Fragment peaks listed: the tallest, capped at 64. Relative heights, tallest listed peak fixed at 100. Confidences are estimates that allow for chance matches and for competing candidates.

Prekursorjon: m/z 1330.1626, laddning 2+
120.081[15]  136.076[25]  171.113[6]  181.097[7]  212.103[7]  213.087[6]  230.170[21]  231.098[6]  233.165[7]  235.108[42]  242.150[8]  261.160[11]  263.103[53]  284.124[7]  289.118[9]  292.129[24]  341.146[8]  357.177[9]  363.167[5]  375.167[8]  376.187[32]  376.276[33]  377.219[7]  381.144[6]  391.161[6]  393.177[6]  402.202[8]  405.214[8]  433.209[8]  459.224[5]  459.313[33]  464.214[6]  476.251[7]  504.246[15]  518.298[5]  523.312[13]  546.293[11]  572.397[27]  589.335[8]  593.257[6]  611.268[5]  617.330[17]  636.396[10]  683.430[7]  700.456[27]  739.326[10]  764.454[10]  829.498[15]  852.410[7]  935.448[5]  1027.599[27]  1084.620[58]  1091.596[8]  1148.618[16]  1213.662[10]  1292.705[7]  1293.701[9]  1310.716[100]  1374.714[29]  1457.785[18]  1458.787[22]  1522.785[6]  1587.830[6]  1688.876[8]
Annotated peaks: 376.276 [y1 +K[TMT6plex]]; 523.312 [y2 +M[Oxidation]]; 636.396 [y3 +L]; 764.454 [y4 +Q]; 1091.596 [y7 +PTE]; 1148.618 [y8 +G]; 1374.714 [y10 +PE]; 263.103 [b2 +DF]; 376.187 [b3 +L]; 546.293 [b5 +LG]; 617.330 [b6 +A]; 459.313 [y2-CH4SO]; 572.397 [y3-CH4SO]; 700.456 [y4-CH4SO]; 829.498 [y5-CH4SO]; 1027.599 [y7-CH4SO]; 1084.620 [y8-CH4SO]; 1213.662 [y9-CH4SO]; 1310.716 [y10-CH4SO]; 1457.785 [y11-CH4SO]; 235.108 [a2]; 518.298 [a5]; 589.335 [a6]; 242.150 [LGA internal]; 284.124 [PEG internal]; 292.129 [GAY internal]; 363.167 [AYQ internal]; 375.167 [YQT-H2O internal]; 393.177 [YQT internal]; 405.214 [LGAY internal]; 464.214 [AYQT internal]; 611.268 [PEGPTE internal]; 120.081 [imm F]; 136.076 [imm Y]; 230.170 [whole tag]; 1458.787 [y11-CH4SO 13C]
Proposed peptide: DFLLGAYQTEFPEGPTEQLM[Oxidation]K[TMT6plex]
Probability correct: 99%
Mods: oxidation on M20 and a TMT 6/10/11-plex tag on K21; Formula: C118[13C]4H184N25[15N]O38S; Monoisotopic mass: 2658.3090 Da; Backbone bonds with an ion: 11 of 20

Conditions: Taxon: Mus musculus. The sample: run type: fraction series; material: liver; genotype: Hlcs floxed; time: 24 h fasted; tmt mix: eGFP-injected control and iCre-injected Hlcs liver knockout; fraction: 16. Enzyme used for proteolysis: trypsin. Acquisition: HCD on Orbitrap Fusion Lumos.